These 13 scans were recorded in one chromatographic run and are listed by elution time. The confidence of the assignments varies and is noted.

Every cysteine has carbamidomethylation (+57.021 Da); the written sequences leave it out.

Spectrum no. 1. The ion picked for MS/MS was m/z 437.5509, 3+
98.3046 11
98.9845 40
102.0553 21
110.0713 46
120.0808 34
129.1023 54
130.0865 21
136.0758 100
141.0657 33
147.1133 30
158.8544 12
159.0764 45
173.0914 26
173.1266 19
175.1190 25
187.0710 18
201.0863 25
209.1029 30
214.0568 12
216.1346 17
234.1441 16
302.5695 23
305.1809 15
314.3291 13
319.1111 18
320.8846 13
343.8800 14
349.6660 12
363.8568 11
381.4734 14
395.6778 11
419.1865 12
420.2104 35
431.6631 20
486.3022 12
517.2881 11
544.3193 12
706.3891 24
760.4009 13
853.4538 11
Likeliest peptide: GEAEAFGYNKPK (90%)
Modifications: none | Elemental formula: C59H87N15O19 | Measured neutral mass: 1309.631 Da
Ions assigned:
98.3046 11 ?
98.9845 40 ?
102.0553 21 Imm-E
110.0713 46 ?
120.0808 34 Imm-F
129.1023 54 y1-H2O
130.0865 21 y1-NH3
136.0758 100 Imm-Y
141.0657 33 ?
147.1133 30 y1
158.8544 12 ?
159.0764 45 a2
173.0914 26 ?
173.1266 19 ?
175.1190 25 ?
187.0710 18 b2
201.0863 25 ?
209.1029 30 ?
214.0568 12 ?
216.1346 17 ?
234.1441 16 ?
302.5695 23 ?
305.1809 15 ?
314.3291 13 ?
319.1111 18 ?
320.8846 13 ?
343.8800 14 ?
349.6660 12 ?
363.8568 11 ?
381.4734 14 ?
395.6778 11 ?
419.1865 12 ?
420.2104 35 ?
431.6631 20 ?
486.3022 12 y4
517.2881 11 ?
544.3193 12 ?
706.3891 24 y6
760.4009 13 ?
853.4538 11 y7

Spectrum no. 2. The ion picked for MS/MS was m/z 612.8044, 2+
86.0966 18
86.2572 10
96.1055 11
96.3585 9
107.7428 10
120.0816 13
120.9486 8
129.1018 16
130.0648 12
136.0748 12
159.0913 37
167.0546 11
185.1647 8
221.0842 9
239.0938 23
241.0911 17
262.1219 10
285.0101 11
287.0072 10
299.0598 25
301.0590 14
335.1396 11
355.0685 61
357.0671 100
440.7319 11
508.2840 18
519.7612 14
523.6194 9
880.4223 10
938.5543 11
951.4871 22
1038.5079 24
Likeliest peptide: WSADEKYVAR (90%)
Modifications: none | Elemental formula: C55H81N15O17 | Measured neutral mass: 1223.594 Da
Ions assigned:
86.0966 18 ?
86.2572 10 ?
96.1055 11 ?
96.3585 9 ?
107.7428 10 ?
120.0816 13 ?
120.9486 8 ?
129.1018 16 ?
130.0648 12 ?
136.0748 12 Imm-Y
159.0913 37 Imm-W
167.0546 11 ?
185.1647 8 ?
221.0842 9 ?
239.0938 23 ?
241.0911 17 ?
262.1219 10 ?
285.0101 11 ?
287.0072 10 ?
299.0598 25 ?
301.0590 14 ?
335.1396 11 ?
355.0685 61 ?
357.0671 100 ?
440.7319 11 y7++
508.2840 18 y4
519.7612 14 y9++
523.6194 9 ?
880.4223 10 ?
938.5543 11 ?
951.4871 22 y8
1038.5079 24 y9

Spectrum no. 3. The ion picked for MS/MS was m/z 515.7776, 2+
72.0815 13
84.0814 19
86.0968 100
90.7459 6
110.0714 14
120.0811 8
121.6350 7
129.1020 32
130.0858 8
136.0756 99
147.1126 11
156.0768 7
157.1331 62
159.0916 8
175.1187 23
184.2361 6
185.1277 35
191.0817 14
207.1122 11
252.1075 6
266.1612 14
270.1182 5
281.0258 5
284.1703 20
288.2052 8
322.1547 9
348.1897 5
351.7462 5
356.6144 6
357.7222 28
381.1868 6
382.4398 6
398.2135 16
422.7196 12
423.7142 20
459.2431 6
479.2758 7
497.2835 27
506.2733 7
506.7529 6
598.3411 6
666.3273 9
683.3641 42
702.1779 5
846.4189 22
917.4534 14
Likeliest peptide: LAYWVNHK (99%)
Modifications: none | Elemental formula: C50H71N13O11 | Measured neutral mass: 1029.541 Da
Ions assigned:
72.0815 13 Imm-V
84.0814 19 Imm-K-NH3
86.0968 100 Imm-L/I
90.7459 6 ?
110.0714 14 Imm-H
120.0811 8 ?
121.6350 7 ?
129.1020 32 y1-H2O
130.0858 8 y1-NH3
136.0756 99 Imm-Y
147.1126 11 y1
156.0768 7 ?
157.1331 62 a2
159.0916 8 Imm-W
175.1187 23 ?
184.2361 6 ?
185.1277 35 b2
191.0817 14 ?
207.1122 11 ?
252.1075 6 internal NH
266.1612 14 y2-H2O
270.1182 5 ?
281.0258 5 ?
284.1703 20 y2
288.2052 8 ?
322.1547 9 ?
348.1897 5 b3
351.7462 5 ?
356.6144 6 ?
357.7222 28 ?
381.1868 6 y3-NH3
382.4398 6 ?
398.2135 16 y3
422.7196 12 ?
423.7142 20 y6++
459.2431 6 ?
479.2758 7 ?
497.2835 27 y4
506.2733 7 ?
506.7529 6 ?
598.3411 6 ?
666.3273 9 y5-NH3
683.3641 42 y5
702.1779 5 ?
846.4189 22 y6
917.4534 14 y7

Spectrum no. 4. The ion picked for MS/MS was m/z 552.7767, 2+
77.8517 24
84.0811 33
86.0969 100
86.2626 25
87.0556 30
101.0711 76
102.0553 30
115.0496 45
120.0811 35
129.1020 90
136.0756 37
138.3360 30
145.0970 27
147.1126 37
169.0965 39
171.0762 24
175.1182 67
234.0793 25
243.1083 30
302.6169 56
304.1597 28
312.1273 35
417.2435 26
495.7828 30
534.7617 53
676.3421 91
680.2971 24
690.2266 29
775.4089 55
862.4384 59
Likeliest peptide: GGQSVCVLER (99%)
Modifications: only the fixed ones | Elemental formula: C44H77N15O16S | Measured neutral mass: 1103.539 Da
Ions assigned:
77.8517 24 ?
84.0811 33 ?
86.0969 100 Imm-L/I
86.2626 25 ?
87.0556 30 a2
101.0711 76 Imm-Q
102.0553 30 Imm-E
115.0496 45 b2
120.0811 35 ?
129.1020 90 ?
136.0756 37 ?
138.3360 30 ?
145.0970 27 ?
147.1126 37 ?
169.0965 39 ?
171.0762 24 ?
175.1182 67 y1
234.0793 25 ?
243.1083 30 b3
302.6169 56 ?
304.1597 28 y2
312.1273 35 b4-H2O
417.2435 26 y3
495.7828 30 ?
534.7617 53 ?
676.3421 91 y5
680.2971 24 ?
690.2266 29 ?
775.4089 55 y6
862.4384 59 y7

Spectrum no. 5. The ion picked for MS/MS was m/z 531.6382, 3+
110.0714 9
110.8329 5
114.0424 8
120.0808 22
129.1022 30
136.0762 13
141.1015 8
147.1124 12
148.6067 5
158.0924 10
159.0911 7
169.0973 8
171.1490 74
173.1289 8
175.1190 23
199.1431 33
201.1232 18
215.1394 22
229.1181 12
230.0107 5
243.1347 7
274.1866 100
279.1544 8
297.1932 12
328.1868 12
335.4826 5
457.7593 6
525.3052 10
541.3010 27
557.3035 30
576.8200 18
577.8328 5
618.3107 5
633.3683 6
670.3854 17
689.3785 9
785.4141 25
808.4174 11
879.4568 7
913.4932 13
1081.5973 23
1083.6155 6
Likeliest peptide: VVEIAPAKDLPADVR (99%)
Modifications: none | Elemental formula: C71H121N19O22 | Measured neutral mass: 1591.893 Da
Ions assigned:
110.0714 9 ?
110.8329 5 ?
114.0424 8 ?
120.0808 22 ?
129.1022 30 ?
136.0762 13 ?
141.1015 8 internal AP-CO
147.1124 12 ?
148.6067 5 ?
158.0924 10 y1-NH3
159.0911 7 ?
169.0973 8 internal AP
171.1490 74 a2
173.1289 8 ?
175.1190 23 y1
199.1431 33 b2
201.1232 18 internal VE-CO
215.1394 22 internal EI-CO
229.1181 12 internal VE
230.0107 5 ?
243.1347 7 internal EI
274.1866 100 y2
279.1544 8 y5++
297.1932 12 internal PAK
328.1868 12 b3
335.4826 5 ?
457.7593 6 ?
525.3052 10 internal PAKDL
541.3010 27 y10++
557.3035 30 y5
576.8200 18 y11++
577.8328 5 ?
618.3107 5 ?
633.3683 6 y12++
670.3854 17 y6
689.3785 9 y13-NH3++
785.4141 25 y7
808.4174 11 ?
879.4568 7 ?
913.4932 13 ?
1081.5973 23 y10
1083.6155 6 ?

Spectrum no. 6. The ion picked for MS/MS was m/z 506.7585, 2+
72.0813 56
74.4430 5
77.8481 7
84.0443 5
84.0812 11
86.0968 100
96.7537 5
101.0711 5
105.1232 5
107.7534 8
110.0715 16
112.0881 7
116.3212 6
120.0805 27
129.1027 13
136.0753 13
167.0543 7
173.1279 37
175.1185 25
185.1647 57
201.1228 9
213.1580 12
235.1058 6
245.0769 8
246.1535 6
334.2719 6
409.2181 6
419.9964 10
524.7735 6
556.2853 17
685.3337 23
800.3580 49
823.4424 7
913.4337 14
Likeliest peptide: VLDEFYAR (99%)
Modifications: none | Elemental formula: C47H69N11O14 | Measured neutral mass: 1011.502 Da
Ions assigned:
72.0813 56 Imm-V
74.4430 5 ?
77.8481 7 ?
84.0443 5 Imm-E-H2O
84.0812 11 ?
86.0968 100 Imm-L/I
96.7537 5 ?
101.0711 5 ?
105.1232 5 ?
107.7534 8 ?
110.0715 16 ?
112.0881 7 Imm-R-NH3
116.3212 6 ?
120.0805 27 Imm-F
129.1027 13 ?
136.0753 13 Imm-Y
167.0543 7 ?
173.1279 37 ?
175.1185 25 y1
185.1647 57 a2
201.1228 9 ?
213.1580 12 b2
235.1058 6 internal YA
245.0769 8 internal DE
246.1535 6 y2
334.2719 6 ?
409.2181 6 y3
419.9964 10 ?
524.7735 6 ?
556.2853 17 y4
685.3337 23 y5
800.3580 49 y6
823.4424 7 ?
913.4337 14 y7

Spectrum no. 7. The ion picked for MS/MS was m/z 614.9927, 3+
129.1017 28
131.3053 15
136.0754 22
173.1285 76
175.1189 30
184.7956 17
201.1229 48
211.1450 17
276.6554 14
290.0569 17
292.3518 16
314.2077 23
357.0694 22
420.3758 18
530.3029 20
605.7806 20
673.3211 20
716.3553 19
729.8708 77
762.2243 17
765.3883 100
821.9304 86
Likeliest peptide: SLLALTERQDADNQLR (90%)
Modifications: none | Elemental formula: C76H131N25O28 | Measured neutral mass: 1841.956 Da
Ions assigned:
129.1017 28 ?
131.3053 15 ?
136.0754 22 ?
173.1285 76 a2
175.1189 30 y1
184.7956 17 ?
201.1229 48 b2
211.1450 17 ?
276.6554 14 ?
290.0569 17 ?
292.3518 16 ?
314.2077 23 b3
357.0694 22 ?
420.3758 18 ?
530.3029 20 y4
605.7806 20 ?
673.3211 20 y11++
716.3553 19 ?
729.8708 77 y12++
762.2243 17 ?
765.3883 100 y13++
821.9304 86 y14++

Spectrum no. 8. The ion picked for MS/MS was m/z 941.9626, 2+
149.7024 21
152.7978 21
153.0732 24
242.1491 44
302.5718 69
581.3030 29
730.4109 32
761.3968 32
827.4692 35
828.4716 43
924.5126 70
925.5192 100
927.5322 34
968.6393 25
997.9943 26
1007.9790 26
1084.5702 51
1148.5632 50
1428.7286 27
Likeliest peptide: LQFCSVGQTTPTLQM(ox)R (60%)
Measured neutral mass: 1881.911 Da
Ions assigned:
149.7024 21 ?
152.7978 21 ?
153.0732 24 ?
242.1491 44 b2
302.5718 69 ?
581.3030 29 ?
730.4109 32 ?
761.3968 32 y6
827.4692 35 ?
828.4716 43 ?
924.5126 70 ?
925.5192 100 ?
927.5322 34 ?
968.6393 25 ?
997.9943 26 ?
1007.9790 26 ?
1084.5702 51 y10-CH4SO
1148.5632 50 y10
1428.7286 27 ?

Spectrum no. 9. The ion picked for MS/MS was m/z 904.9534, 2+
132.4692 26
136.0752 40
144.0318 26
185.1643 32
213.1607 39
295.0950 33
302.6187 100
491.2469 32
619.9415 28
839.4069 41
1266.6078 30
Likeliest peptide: VLYDISSKPPATIEM(ox)E (60%)
Measured neutral mass: 1807.892 Da
Ions assigned:
132.4692 26 ?
136.0752 40 Imm-Y
144.0318 26 ?
185.1643 32 a2
213.1607 39 b2
295.0950 33 y2
302.6187 100 ?
491.2469 32 b4
619.9415 28 ?
839.4069 41 ?
1266.6078 30 ?

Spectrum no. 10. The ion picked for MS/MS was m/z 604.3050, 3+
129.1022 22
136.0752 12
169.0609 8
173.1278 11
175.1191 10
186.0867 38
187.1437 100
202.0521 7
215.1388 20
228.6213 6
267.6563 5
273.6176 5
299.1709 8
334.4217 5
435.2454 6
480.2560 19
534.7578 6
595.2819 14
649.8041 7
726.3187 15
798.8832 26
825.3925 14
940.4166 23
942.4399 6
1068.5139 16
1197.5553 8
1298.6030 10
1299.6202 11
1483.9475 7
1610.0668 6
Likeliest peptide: TIGQITEKDVMDFASR (99%)
Modifications: none | Elemental formula: C77H127N21O27S | Measured neutral mass: 1809.893 Da
Ions assigned:
129.1022 22 ?
136.0752 12 ?
169.0609 8 ?
173.1278 11 ?
175.1191 10 y1
186.0867 38 internal GQ
187.1437 100 a2
202.0521 7 ?
215.1388 20 b2
228.6213 6 ?
267.6563 5 ?
273.6176 5 ?
299.1709 8 internal IGQ
334.4217 5 ?
435.2454 6 ?
480.2560 19 y4
534.7578 6 y9++
595.2819 14 y5
649.8041 7 y11++
726.3187 15 y6
798.8832 26 y14++
825.3925 14 y7
940.4166 23 y8
942.4399 6 ?
1068.5139 16 y9
1197.5553 8 y10
1298.6030 10 y11
1299.6202 11 ?
1483.9475 7 ?
1610.0668 6 ?

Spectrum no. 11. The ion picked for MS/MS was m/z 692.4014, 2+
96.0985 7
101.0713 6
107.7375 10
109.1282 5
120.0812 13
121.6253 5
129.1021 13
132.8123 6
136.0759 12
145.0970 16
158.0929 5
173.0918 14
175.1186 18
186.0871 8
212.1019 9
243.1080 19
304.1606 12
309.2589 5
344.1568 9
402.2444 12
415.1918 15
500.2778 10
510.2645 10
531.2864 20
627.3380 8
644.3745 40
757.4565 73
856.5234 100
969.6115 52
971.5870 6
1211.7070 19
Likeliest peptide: ATGGQIVLLENLR (99%)
Modifications: none | Elemental formula: C60H106N18O19 | Measured neutral mass: 1382.788 Da
Ions assigned:
96.0985 7 ?
101.0713 6 Imm-Q
107.7375 10 ?
109.1282 5 ?
120.0812 13 ?
121.6253 5 ?
129.1021 13 ?
132.8123 6 ?
136.0759 12 ?
145.0970 16 a2
158.0929 5 y1-NH3
173.0918 14 b2
175.1186 18 y1
186.0871 8 internal GQ
212.1019 9 b3-H2O
243.1080 19 internal GGQ
304.1606 12 ?
309.2589 5 ?
344.1568 9 internal TGGQ
402.2444 12 y3
415.1918 15 b5
500.2778 10 ?
510.2645 10 b6-H2O
531.2864 20 y4
627.3380 8 b7
644.3745 40 y5
757.4565 73 y6
856.5234 100 y7
969.6115 52 y8
971.5870 6 ?
1211.7070 19 y11

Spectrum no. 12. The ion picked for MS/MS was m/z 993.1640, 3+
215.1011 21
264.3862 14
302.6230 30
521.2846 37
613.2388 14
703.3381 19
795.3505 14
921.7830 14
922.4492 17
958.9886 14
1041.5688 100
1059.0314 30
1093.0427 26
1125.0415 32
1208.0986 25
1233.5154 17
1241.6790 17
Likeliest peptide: DVANYAQVHFCANVFSLPLKTESNPR (90%)
Modifications: only the fixed ones | Elemental formula: C132H201N37O40S | Measured neutral mass: 2976.470 Da
Ions assigned:
215.1011 21 b2
264.3862 14 ?
302.6230 30 ?
521.2846 37 y9++
613.2388 14 ?
703.3381 19 y6
795.3505 14 b14++
921.7830 14 y24+++
922.4492 17 ?
958.9886 14 ?
1041.5688 100 y9
1059.0314 30 y18++
1093.0427 26 ?
1125.0415 32 ?
1208.0986 25 y21++
1233.5154 17 ?
1241.6790 17 y11

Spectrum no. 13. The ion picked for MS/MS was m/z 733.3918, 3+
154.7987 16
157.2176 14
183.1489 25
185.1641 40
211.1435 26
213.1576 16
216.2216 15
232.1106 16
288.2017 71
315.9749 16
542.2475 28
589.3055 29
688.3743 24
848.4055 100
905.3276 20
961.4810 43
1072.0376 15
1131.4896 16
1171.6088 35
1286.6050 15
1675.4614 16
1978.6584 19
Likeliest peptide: LVTATPLESDPLICVWDLR (90%)
Modifications: only the fixed ones | Elemental formula: C99H160N24O30S | Measured neutral mass: 2197.154 Da
Ions assigned:
154.7987 16 ?
157.2176 14 ?
183.1489 25 internal PL-CO
185.1641 40 a2
211.1435 26 internal PL
213.1576 16 b2
216.2216 15 ?
232.1106 16 ?
288.2017 71 y2
315.9749 16 ?
542.2475 28 ?
589.3055 29 y4
688.3743 24 y5
848.4055 100 y6
905.3276 20 ?
961.4810 43 y7
1072.0376 15 ?
1131.4896 16 ?
1171.6088 35 y9
1286.6050 15 ?
1675.4614 16 ?
1978.6584 19 ?

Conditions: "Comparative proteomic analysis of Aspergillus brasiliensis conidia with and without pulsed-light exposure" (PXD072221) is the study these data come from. The sample derives from Aspergillus brasiliensis CBS 101740. Shotgun proteomics compared Aspergillus brasiliensis conidia exposed to a high-fluence pulsed-light treatment (xenon lamp) with untreated conidia, to assess molecular alterations such as oxidative damage. Four biological replicates per condition, label-free. The sample: strain: CBS 101740; material: conidia; treatment: untreated control; dose: 0 J/cm2. Proteins were subjected to digestion with trypsin. The instrument was Q Exactive HF.